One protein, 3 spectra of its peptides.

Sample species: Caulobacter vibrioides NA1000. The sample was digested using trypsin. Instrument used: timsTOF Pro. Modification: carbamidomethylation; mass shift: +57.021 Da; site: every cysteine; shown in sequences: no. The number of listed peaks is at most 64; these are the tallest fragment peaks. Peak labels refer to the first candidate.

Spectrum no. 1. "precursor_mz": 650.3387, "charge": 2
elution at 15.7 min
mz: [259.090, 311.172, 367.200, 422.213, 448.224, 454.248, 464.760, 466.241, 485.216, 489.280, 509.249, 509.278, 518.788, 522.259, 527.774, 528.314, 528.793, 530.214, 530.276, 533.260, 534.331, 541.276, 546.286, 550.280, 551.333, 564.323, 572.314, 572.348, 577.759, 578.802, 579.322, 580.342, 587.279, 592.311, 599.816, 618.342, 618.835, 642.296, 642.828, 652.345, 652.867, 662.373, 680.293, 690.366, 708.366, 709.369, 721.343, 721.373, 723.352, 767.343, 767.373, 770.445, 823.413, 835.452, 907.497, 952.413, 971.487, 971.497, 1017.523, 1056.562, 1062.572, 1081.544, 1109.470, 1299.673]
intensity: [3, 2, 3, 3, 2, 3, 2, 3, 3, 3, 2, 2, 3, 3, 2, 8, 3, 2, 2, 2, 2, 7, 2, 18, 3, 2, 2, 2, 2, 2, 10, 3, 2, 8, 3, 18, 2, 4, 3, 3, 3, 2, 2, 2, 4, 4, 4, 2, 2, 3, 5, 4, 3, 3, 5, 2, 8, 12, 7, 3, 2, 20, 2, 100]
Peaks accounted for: y6 592.311, y9 971.497, y10++ 550.280, y11++ 599.816, b4 466.241, b5 579.322, b6 708.366, y6-CH4SO 528.314, y9-CH4SO 907.497, y10-H2O 1081.544, y10-H2O++ 541.276, b3-H2O 311.172, b9-NH3 952.413, b10-NH3++ 533.260, a5 551.333, parent-CH4SO++ 618.342, parent 1299.673
Best candidate: TVQHLEGGM[Oxidation]LAK
Posterior probability: 99%

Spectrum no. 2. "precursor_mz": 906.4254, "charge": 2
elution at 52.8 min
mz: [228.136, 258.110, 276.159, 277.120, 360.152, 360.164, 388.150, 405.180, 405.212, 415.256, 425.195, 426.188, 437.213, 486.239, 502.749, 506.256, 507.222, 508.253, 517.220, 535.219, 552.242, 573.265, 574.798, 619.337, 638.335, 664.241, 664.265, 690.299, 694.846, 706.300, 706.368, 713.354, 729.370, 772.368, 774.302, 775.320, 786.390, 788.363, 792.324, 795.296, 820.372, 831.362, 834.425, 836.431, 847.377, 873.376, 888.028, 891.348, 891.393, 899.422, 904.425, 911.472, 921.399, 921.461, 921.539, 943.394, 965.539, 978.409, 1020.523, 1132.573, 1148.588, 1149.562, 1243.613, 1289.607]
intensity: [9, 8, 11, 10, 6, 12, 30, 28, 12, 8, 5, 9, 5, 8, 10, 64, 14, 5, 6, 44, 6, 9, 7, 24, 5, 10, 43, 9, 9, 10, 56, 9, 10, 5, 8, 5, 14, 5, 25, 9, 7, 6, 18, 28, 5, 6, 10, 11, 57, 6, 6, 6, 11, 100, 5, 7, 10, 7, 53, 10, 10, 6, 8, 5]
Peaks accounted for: y3 405.212, y4 506.256, y5 619.337, y6 706.368, y7 834.425, y8 921.461, y9 1020.523, y10 1148.588, y10++ 574.798, y13++ 786.390, b3 388.150, b4 535.219, b5 664.265, b6 792.324, b7 891.393, b8 978.409, y8-NH3 904.425, b6-H2O 774.302, b7-H2O 873.376, a3 360.152, a4 507.222, int. QV 228.136, int. EQ 258.110, int. EF 277.120, int. FFEQ 552.242
Best candidate: [Gln->pyro-Glu]-QEFFEQVSQSITETR
Posterior probability: 99%

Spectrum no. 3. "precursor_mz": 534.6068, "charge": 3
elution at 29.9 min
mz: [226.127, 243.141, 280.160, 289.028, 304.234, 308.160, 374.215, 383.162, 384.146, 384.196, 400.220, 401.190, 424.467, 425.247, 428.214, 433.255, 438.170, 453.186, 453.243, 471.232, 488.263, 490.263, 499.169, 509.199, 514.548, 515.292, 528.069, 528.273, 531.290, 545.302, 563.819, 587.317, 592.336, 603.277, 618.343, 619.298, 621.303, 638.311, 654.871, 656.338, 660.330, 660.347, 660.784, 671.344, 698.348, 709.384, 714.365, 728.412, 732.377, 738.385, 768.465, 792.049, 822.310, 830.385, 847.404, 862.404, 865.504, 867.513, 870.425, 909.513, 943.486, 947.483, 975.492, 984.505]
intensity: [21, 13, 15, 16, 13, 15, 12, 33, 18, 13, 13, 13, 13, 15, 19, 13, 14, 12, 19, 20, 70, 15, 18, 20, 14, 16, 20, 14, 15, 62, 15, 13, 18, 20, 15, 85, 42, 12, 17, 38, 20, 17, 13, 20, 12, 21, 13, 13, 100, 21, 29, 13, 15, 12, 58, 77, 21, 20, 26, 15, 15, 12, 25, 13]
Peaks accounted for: y3 374.215, y4 488.263, y5 619.298, y6 732.377, y7 847.404, b5 528.273, b6 656.338, b8 870.425, y4-NH3 471.232, y7-NH3 830.385, y11-H2O++ 621.303, b4-H2O 453.243, b7-NH3 738.385, int. TIQG 400.220
Best candidate: QTIQGQVDLMNAQR
Posterior probability: 99%

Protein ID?
Membrane fusion protein (MFP) family protein (rsaE, A0A0H3C6E1).

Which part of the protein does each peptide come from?
TVQHLEGGMLAK (58-69), QTIQGQVDLMNAQR (154-167), QEFFEQVSQSITETR (252-266).

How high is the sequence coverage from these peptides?
Out of 436 residues, 41; that is 9%.